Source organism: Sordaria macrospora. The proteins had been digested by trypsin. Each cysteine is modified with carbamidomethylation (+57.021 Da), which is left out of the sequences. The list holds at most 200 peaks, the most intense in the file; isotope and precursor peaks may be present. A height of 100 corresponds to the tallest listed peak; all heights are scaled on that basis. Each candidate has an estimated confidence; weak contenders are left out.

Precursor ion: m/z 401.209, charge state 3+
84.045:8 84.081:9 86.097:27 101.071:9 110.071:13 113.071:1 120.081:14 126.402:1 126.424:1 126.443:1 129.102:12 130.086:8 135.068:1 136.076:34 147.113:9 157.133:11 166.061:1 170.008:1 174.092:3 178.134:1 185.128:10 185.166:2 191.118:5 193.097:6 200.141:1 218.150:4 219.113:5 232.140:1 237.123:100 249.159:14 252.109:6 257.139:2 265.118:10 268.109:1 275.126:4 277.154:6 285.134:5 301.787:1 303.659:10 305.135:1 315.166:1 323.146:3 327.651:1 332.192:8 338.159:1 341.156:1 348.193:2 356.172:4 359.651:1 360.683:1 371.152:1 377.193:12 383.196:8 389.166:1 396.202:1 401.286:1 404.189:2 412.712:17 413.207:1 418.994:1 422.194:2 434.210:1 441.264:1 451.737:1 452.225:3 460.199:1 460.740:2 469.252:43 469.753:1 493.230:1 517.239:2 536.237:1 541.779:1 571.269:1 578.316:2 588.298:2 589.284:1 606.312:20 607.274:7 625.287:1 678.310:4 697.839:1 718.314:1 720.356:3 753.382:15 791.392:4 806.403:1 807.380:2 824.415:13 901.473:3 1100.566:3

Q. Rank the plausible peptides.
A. TYLAFHHNAK [0.99]

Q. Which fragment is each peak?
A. [(84.081, "immonium K-17"), (86.097, "immonium L/I"), (110.071, "immonium H"), (120.081, "immonium F"), (129.102, "y1-18"), (130.086, "y1-17"), (136.076, "immonium Y"), (147.113, "y1"), (157.133, "int(LA-28)"), (185.128, "int(LA)"), (191.118, "int(AF-28)"), (200.141, "y2-18"), (218.150, "y2"), (219.113, "int(AF)"), (237.123, "a2"), (249.159, "int(YL-28)"), (252.109, "int(HN)"), (257.139, "int(FH-28)"), (265.118, "b2"), (275.126, "int(HH)"), (277.154, "int(YL)"), (285.134, "int(FH)"), (303.659, "y5^2"), (315.166, "y3-17"), (323.146, "int(HNA)"), (332.192, "y3"), (348.193, "int(YLA)"), (356.172, "int(AFH)"), (377.193, "y6^2"), (389.166, "int(HHN)"), (412.712, "y7^2"), (422.194, "int(FHH)"), (452.225, "y4-17"), (460.740, "y8-17^2"), (469.252, "y4"), (493.230, "int(AFHH)"), (536.237, "int(FHHN)"), (589.284, "y5-17"), (606.312, "y5"), (753.382, "y6"), (824.415, "y7"), (1100.566, "y9")]